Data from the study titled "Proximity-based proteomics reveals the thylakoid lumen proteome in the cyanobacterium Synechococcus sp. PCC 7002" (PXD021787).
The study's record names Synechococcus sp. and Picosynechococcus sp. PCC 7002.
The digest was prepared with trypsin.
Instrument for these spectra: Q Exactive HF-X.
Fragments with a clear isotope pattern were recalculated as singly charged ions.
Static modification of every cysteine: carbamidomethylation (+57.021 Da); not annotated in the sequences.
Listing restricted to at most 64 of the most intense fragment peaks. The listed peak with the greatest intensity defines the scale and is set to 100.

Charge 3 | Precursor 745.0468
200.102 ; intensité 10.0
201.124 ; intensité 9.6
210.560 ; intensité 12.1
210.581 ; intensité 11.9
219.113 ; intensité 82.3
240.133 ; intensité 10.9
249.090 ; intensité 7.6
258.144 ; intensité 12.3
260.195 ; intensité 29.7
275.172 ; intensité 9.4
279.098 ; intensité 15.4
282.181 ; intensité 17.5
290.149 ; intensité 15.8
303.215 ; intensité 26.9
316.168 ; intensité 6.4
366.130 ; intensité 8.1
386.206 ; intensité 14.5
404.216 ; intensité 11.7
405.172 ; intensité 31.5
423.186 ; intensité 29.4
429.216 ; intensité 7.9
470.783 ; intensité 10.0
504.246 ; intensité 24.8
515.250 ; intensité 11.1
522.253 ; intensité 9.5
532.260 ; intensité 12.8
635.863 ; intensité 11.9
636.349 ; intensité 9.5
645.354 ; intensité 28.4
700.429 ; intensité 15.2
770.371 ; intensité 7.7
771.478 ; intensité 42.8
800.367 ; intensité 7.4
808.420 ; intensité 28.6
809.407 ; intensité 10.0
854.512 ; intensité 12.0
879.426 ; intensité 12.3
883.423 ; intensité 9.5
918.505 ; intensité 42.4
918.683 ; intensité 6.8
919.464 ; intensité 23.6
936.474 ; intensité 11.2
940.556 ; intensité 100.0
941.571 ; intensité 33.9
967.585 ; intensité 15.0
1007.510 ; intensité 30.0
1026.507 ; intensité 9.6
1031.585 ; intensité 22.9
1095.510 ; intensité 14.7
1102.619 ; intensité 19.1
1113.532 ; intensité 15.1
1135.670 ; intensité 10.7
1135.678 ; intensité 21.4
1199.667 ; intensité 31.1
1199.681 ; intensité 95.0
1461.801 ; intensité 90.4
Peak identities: y8 1007.510 | y6 808.420 | y5 645.354 | y7-17 919.464 | b11 1113.532 | b11-18 1095.510 | y3-18 386.206 | b9 879.426 | y2-17 258.144 | y3 404.216 | y7 936.474 | y4-17 515.250 | b10 1026.507 | y2 275.172
Top candidate: VVADAHTQGFSLAQYLQEQK
Reliability: 0.90
Lower-ranked matches: n/a
PTMs: none | Chemical formula: C99H153N27O32 | Calculated mass: 2232.1175 Da | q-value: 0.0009 | From protein: Geranylgeranyl pyrophosphate synthase (crtE, B1XJV9) | Location: 2-21 | Stretches of unproven order: V1-G9, L16-Q17, Q19-K20